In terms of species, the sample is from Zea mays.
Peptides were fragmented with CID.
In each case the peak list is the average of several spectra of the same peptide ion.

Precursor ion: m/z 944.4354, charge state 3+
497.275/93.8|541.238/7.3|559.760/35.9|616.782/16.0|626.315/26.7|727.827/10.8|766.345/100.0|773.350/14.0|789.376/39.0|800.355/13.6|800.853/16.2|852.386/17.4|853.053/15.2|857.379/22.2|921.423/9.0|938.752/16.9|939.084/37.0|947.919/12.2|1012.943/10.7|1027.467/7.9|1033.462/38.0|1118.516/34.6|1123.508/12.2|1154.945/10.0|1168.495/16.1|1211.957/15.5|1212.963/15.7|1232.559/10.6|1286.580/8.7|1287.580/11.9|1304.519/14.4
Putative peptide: MQPPSGPAPPYYGQQNPTMYEPPAGR (0.90)
PTMs: none; Calculated monoisotopic mass: 2830.2843 Da; Cleavages seen: 9 of 25; Order not shown by the fragments: M1-S5, G6-A8, P9-Y11, G13-Q15, P17-M19, P22-R26
Ion assignments: y5 (497.275); b5 (541.238); y10++ (559.760); y11++ (616.782); y6 (626.315); b8 (766.345); y14++ (773.350); y7 (789.376); precursor-NH3+++ (938.752); precursor-NH3+++ isotope (939.084); y18++ (1033.462); y10 (1118.516); b11 (1123.508); y11 (1232.559); b12 (1286.580); b12 isotope (1287.580)